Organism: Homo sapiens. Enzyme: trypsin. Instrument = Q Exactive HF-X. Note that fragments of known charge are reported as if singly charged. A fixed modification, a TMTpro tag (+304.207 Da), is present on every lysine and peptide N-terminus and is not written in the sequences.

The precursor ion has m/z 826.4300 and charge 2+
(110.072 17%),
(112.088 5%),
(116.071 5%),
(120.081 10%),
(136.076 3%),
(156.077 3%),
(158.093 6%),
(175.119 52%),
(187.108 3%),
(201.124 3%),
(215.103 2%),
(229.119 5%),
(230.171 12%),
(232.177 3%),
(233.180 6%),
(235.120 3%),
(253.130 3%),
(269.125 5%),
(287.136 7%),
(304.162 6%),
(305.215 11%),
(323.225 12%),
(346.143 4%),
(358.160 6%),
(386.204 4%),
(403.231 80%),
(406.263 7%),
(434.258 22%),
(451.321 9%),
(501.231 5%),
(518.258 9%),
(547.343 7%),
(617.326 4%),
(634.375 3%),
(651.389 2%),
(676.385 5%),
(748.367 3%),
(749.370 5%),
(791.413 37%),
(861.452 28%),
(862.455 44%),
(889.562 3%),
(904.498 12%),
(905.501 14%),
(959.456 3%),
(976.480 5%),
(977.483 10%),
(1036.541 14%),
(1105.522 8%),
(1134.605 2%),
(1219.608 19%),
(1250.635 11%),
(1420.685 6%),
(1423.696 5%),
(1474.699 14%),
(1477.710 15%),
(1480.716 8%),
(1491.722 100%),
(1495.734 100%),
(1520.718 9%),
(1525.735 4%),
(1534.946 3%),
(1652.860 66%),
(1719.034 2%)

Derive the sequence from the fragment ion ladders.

Precursor at m/z 826.4300 and 2+, hence neutral mass 1650.845 Da.

y-ion series, C-terminus onward, starting at 19.018 (water plus a proton):
y1 175.119: +156.101 = R
y2 304.162: +129.043 = E
y3 403.231: +99.069 = V
y4 518.258: +115.027 = D
y5 617.326: +99.068 = V
y6 748.367: +131.041 = M
y7 861.452: +113.085 = L/I
y8 976.480: +115.028 = D
y9 1105.522: +129.042 = E
From: last y ion; to: whole peptide (MH+); difference: 546.33 = a mass that would fit E + L/I, after taking off the terminal +304.21

b series (read from the N-terminus; start 1.007, a proton):
b1 434.258: +433.251 = E with the terminal +304.21
b2 547.343: +113.085 = L/I
b3 676.385: +129.042 = E
b4 791.413: +115.028 = D
b5 904.498: +113.085 = L/I
b7 1134.605: +230.107 = a mass that would fit E + T, or M + V

For the matched peptide, EIEDLMVDVER, the calculated mass is 1650.846 Da. The masses do not tell L from I, so that choice is not read from the ladders.

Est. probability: 0.99
Fragment ions:
- 112.088: imm. R-NH3
- 158.093: y1-NH3
- 175.119: y1
- 287.136: y2-NH3
- 304.162: y2
- 305.215: cleaved tag
- 346.143: internal-MVD
- 358.160: internal-IED
- 386.204: y3-NH3
- 403.231: y3
- 406.263: a1
- 434.258: b1
- 501.231: y4-NH3
- 518.258: y4
- 547.343: b2
- 617.326: y5
- 676.385: b3
- 748.367: y6
- 791.413: b4
- 861.452: y7
- 904.498: b5
- 959.456: y8-NH3
- 976.480: y8
- 1105.522: y9
- 1134.605: b7